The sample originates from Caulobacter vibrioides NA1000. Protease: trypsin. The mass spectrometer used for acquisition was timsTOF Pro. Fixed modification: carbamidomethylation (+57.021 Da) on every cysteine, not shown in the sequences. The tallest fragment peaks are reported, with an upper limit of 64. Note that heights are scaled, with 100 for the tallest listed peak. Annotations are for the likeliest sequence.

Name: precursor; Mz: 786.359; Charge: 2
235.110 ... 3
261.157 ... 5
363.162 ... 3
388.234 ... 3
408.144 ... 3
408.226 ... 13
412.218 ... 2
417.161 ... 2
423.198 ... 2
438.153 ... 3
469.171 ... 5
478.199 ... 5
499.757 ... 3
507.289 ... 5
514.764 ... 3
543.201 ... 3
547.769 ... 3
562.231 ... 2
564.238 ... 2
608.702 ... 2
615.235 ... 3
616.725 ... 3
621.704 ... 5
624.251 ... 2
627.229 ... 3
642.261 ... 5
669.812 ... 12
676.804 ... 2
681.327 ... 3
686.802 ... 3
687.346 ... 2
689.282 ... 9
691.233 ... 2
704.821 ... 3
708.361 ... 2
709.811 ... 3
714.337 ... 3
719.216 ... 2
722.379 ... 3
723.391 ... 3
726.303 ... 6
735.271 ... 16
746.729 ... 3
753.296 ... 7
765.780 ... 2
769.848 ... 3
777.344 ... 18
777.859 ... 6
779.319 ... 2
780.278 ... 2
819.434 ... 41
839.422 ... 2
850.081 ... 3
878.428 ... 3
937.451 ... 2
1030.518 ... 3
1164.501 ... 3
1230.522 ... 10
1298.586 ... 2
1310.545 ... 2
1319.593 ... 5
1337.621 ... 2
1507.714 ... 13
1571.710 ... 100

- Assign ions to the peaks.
  261.16: y3 +GGK | 408.23: y4 +F | 507.29: y5 +V | 722.38: y7 +TN | 819.43: y8 +P | 547.77: y10^2 +M[+15.9949]Q | 1337.62: y12 +QD | 235.11: b2 +FS | 363.16: b3 +Q | 478.20: b4 +D | 753.30: b6 +M[+15.9949]Q | 1164.50: b10 | 1319.59: y12-H2O | 735.27: b6-H2O | 777.34: precursor-H2O^2 | 777.86: precursor-NH3^2 | 412.22: int PTNV

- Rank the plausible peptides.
  FSQDM[+15.9949]QPTNVFGGK (confidence 99%)

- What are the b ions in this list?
  b2, b3, b4, b6 and b10.

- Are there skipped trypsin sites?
  The peptide contains none.

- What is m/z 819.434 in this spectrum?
  At m/z 819.434: y8, corresponding to the last 8 residues (PTNVFGGK), charge 1+.

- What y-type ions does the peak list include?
  y3, y4, y5, y7, y8, y10 and y12.